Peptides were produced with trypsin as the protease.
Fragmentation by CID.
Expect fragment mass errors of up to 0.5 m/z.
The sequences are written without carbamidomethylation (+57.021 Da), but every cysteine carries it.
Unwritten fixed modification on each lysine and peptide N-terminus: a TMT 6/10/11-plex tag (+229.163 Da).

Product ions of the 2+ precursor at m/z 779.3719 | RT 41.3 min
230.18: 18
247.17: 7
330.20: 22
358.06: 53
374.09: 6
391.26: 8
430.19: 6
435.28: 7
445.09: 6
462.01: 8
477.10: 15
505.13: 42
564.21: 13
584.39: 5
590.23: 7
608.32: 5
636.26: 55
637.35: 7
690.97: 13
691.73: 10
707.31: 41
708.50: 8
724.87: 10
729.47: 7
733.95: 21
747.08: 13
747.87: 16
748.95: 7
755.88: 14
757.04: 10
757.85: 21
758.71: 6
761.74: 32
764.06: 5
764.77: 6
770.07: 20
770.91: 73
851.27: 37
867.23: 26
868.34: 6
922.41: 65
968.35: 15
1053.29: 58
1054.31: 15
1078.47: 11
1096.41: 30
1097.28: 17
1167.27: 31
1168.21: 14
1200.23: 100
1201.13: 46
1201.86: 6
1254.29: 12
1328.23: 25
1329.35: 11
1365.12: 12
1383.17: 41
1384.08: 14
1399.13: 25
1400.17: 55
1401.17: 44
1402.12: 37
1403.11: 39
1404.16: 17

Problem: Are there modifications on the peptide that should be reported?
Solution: No, there is none to report.

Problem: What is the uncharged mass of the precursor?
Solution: With 1.00728 as the proton mass, (m/z − 1.00728) × 2 = 1556.729 Da.

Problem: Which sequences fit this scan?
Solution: QFMACTQASER (confidence 0.99)

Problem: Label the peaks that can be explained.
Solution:
m/z 330.20: a1
m/z 358.06: b1
m/z 374.09: y3-NH3
m/z 391.26: y3
m/z 445.09: y4-NH3
m/z 462.01: y4
m/z 477.10: a2
m/z 505.13: b2
m/z 590.23: y5
m/z 608.32: a3
m/z 636.26: b3
m/z 637.35: b3 13C
m/z 690.97: y6
m/z 707.31: b4
m/z 708.50: b4 13C
m/z 770.07: prec-H2O 2+
m/z 851.27: y7
m/z 867.23: b5
m/z 868.34: b5 13C
m/z 922.41: y8
m/z 968.35: b6
m/z 1053.29: y9
m/z 1054.31: y9 13C
m/z 1078.47: b7-H2O
m/z 1096.41: b7
m/z 1097.28: b7 13C
m/z 1167.27: b8
m/z 1168.21: b8 13C
m/z 1200.23: y10
m/z 1201.13: y10 13C
m/z 1254.29: b9

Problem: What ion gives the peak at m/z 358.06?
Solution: m/z 358.06 represents b1, namely the first residue (Q), charge 1+.

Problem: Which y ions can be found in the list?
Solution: y3, y4, y5, y6, y7, y8, y9 and y10.

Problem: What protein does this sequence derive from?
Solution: DCN1-like protein 2 (Dcun1d2, Q8BZJ7, Mus musculus), residues 14 to 24.

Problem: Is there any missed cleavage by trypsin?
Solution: No, none.